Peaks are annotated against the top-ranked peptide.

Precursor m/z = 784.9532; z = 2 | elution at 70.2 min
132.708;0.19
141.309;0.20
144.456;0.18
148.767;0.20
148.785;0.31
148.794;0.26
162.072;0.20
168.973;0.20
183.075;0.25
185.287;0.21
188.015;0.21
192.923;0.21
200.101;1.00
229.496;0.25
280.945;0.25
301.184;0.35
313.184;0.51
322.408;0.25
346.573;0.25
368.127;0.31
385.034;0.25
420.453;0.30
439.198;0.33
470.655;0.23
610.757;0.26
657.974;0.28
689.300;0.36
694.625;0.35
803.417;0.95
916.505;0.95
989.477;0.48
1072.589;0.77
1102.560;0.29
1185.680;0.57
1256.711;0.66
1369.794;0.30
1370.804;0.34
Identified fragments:
803.417,y8
916.505,y9 +L
1072.589,y10 +K[Formyl]
1185.680,y11 +L
1256.711,y12 +A
1369.794,y13 +I
200.101,b2 +AQ
313.184,b3 +I
183.075,b2-NH3
1370.804,y13 isotope
Interpretation: AQIALK[Formyl]LGVTANDVK [possible, 40%]
Measured neutral mass: 1567.892 Da

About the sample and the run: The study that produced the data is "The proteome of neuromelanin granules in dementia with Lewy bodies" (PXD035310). This sample is of Homo sapiens origin. Digest: trypsin. Fragmentation was carried out by HCD, with Orbitrap Fusion Lumos as the instrument.